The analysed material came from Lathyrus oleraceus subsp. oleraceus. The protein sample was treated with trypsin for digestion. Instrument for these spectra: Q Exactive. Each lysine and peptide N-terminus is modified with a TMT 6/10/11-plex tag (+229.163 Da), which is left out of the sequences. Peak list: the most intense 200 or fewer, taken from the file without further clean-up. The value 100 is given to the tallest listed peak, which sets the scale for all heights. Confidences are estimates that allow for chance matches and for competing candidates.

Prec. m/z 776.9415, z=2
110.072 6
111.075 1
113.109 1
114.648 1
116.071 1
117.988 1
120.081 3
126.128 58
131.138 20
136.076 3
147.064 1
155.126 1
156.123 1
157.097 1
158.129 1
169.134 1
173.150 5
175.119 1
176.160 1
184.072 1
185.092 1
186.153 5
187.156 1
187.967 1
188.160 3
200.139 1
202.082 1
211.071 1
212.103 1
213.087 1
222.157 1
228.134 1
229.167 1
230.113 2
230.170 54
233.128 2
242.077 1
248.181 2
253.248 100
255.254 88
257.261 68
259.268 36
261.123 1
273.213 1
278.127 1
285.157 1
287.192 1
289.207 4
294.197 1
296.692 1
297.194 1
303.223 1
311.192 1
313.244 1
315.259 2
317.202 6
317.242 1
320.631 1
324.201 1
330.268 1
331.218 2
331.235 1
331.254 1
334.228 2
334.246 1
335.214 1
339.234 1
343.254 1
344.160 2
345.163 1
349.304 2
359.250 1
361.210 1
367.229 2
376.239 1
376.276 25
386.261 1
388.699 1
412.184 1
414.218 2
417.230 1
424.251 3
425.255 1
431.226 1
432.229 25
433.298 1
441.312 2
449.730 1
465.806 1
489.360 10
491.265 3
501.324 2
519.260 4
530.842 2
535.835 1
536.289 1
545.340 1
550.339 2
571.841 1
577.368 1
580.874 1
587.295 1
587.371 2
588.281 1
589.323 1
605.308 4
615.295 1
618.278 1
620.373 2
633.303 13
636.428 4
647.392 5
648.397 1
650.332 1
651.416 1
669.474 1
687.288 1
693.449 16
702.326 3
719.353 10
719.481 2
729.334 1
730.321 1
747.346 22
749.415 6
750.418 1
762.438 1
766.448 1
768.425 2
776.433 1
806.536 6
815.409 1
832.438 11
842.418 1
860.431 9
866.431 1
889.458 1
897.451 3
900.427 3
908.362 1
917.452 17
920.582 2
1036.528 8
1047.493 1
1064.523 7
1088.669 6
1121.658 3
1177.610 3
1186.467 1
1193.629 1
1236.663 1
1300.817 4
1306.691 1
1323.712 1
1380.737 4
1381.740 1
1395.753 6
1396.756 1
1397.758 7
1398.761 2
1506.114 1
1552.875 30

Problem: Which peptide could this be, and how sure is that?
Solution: SDSNNLGFLK
Match confidence: almost certain, 99%

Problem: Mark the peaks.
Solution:
120.081 imm(F)
126.128 reporter
131.138 reporter
230.170 whole tag
285.157 internal NLG
289.207 a1+
317.202 b1+
359.250 y1-NH3+
376.276 y1+
414.218 b2-H2O+
432.229 b2+
489.360 y2+
491.265 a3+
519.260 b3+
605.308 a4+
615.295 b4-H2O+
633.303 b4+
636.428 y3+
693.449 y4+
719.353 a5+
729.334 b5-H2O+
730.321 b5-NH3+
747.346 b5+
768.425 precursor-NH3++
806.536 y5+
832.438 a6+
842.418 b6-H2O+
860.431 b6+
889.458 a7+
900.427 b7-NH3+
917.452 b7+
920.582 y6+
1036.528 a8+
1047.493 b8-NH3+
1064.523 b8+
1121.658 y8+
1177.610 b9+
1552.875 precursor+

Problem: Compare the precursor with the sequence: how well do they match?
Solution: The theoretical m/z is 776.9404, which gives an error of +1.4 ppm.

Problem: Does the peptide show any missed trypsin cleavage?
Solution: None were missed.

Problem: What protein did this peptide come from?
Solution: Aldehyde dehydrogenase family 7 member A1 (P25795, Pisum sativum), residues 3 to 12; number of other genes with the same peptide: 1.